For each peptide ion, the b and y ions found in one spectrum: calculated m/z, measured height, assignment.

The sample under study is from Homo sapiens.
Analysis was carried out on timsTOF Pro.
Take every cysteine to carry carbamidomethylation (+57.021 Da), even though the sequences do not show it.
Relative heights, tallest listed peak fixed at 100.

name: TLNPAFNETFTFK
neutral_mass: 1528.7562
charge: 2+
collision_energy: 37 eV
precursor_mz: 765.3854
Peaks
294.181 : 100 y2, 886.430 : 94 y7, 542.297 : 70 y4, 395.229 : 67 y3, 1201.589 : 66 y10, 1033.499 : 65 y8, 215.139 : 57 b2, 643.345 : 57 y5, 329.182 : 43 b3, 644.340 : 43 b6,
1104.536 : 39 y9, 988.473 : 38 b9, 887.426 : 36 b8, 772.388 : 36 y6, 497.272 : 24 b5, 426.235 : 20 b4, 1315.632 : 15 y11

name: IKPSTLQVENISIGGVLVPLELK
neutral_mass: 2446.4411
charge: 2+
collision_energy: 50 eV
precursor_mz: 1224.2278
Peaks
599.376 : 100 y5, 1224.756 : 28 y12, 910.597 : 25 y8, 527.319 : 23 b5, 640.403 : 21 b6, 1110.615 : 20 b10, 426.271 : 20 b4, 768.461 : 20 b7, 967.619 : 19 y9, 698.445 : 17 y6,
996.572 : 16 b9, 1423.816 : 16 b13, 1024.640 : 15 y10, 1223.699 : 15 b11, 867.530 : 15 b8, 389.239 : 12 y3, 1310.731 : 8 b12, 811.529 : 8 y7

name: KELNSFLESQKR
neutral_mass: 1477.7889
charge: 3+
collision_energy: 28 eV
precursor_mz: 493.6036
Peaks
647.347 : 100 y5, 760.431 : 38 y6, 518.305 : 33 y4, 675.854 : 28 y11^2, 554.791 : 23 y9^2, 907.500 : 22 y7, 497.769 : 22 y8^2, 572.304 : 21 b5, 258.145 : 19 b2, 303.214 : 18 y2,
611.333 : 17 y10^2, 719.372 : 17 b6, 371.229 : 12 b3, 431.272 : 10 y3, 1108.575 : 8 y9, 994.532 : 5 y8

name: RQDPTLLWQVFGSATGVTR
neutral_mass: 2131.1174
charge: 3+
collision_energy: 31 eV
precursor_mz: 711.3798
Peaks
895.463 : 100 y9, 824.462 : 84 b7, 505.775 : 72 b8^2, 276.167 : 69 y2, 748.395 : 61 y8, 356.193 : 58 b6^2, 691.373 : 57 y7, 400.194 : 55 b3, 432.257 : 54 y4, 533.304 : 51 y5,
569.804 : 50 b9^2, 692.872 : 48 b11^2, 1237.669 : 43 b10, 448.235 : 42 y9^2, 497.769 : 42 y10^2, 1010.542 : 41 b8, 1122.590 : 40 y11, 412.735 : 37 b7^2, 994.532 : 37 y10, 598.294 : 36 b5,
711.378 : 31 b6, 711.380 : 30 y13^2, 619.338 : 30 b10^2, 604.341 : 28 y6, 818.446 : 26 y15^2, 721.383 : 22 b12^2, 1138.600 : 16 b9, 561.799 : 14 y11^2, 879.452 : 14 b16^2

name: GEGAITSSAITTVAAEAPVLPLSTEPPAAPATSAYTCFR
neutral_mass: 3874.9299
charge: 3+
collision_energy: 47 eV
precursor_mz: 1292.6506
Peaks
755.361 : 100 y14^2, 244.093 : 48 b3, 616.294 : 44 b7, 1344.671 : 43 y26^2, 1173.594 : 36 y22^2, 1244.573 : 34 y11, 913.923 : 33 y17^2, 1018.991 : 33 y19^2, 1273.633 : 33 y24^2, 1005.446 : 31 y8,
1075.533 : 31 y20^2, 587.271 : 30 y10^2, 703.326 : 30 b8, 622.790 : 29 y11^2, 428.214 : 28 b5, 819.883 : 28 y15^2, 1209.112 : 27 y23^2, 1309.152 : 26 y25^2, 774.363 : 24 b9, 1530.765 : 24 b17,
1173.536 : 23 y10, 1330.685 : 22 b15, 1412.663 : 22 y13, 1188.611 : 21 b13, 1638.758 : 20 y15, 1509.715 : 19 y14, 583.266 : 18 y4, 322.187 : 16 y2, 887.447 : 16 b10, 988.495 : 15 b11,
482.218 : 14 y3, 529.262 : 13 b6, 746.329 : 11 y5, 1089.542 : 10 b12, 1459.728 : 10 b16, 1259.648 : 9 b14, 817.366 : 6 y6, 904.398 : 5 y7, 1315.610 : 5 y12

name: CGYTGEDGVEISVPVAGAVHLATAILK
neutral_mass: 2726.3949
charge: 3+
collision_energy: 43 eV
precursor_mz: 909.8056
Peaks
1174.147 : 100 y24^2, 381.123 : 76 b3, 783.261 : 71 b7, 680.919 : 68 y14^2, 616.403 : 63 y6, 830.511 : 61 y17^2, 730.453 : 53 y15^2, 547.340 : 48 y11^2, 1263.778 : 43 y13, 1095.112 : 39 y22^2,
866.546 : 34 y8, 482.170 : 26 b4, 1164.710 : 11 y12

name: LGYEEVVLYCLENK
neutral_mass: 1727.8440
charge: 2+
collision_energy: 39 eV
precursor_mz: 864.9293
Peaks
1266.640 : 100 y10, 503.282 : 91 y4, 1038.529 : 78 y8, 592.261 : 73 b5, 790.398 : 62 b7, 663.313 : 59 y5, 691.330 : 59 b6, 826.376 : 58 y6

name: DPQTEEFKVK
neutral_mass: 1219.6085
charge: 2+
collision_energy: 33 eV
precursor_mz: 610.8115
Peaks
700.278 : 100 b6, 1008.536 : 82 y8, 571.236 : 78 b5, 246.181 : 64 y2, 374.276 : 64 y3, 847.347 : 54 b7, 880.477 : 51 y7, 650.387 : 50 y5, 442.193 : 42 b4, 521.345 : 32 y4,
779.430 : 29 y6, 341.146 : 14 b3

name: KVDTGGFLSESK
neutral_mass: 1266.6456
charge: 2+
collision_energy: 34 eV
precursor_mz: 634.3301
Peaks
1040.490 : 100 y10, 824.415 : 64 y8, 343.198 : 55 b3, 558.288 : 53 b6, 450.219 : 49 y4, 705.357 : 47 b7, 363.187 : 46 y3, 925.463 : 44 y9, 710.372 : 41 y6, 1034.515 : 41 b10,
444.245 : 34 b4, 1139.558 : 24 y11, 767.393 : 23 y7, 818.441 : 21 b8, 1121.547 : 18 b11, 234.145 : 9 y2, 563.304 : 9 y5, 905.473 : 9 b9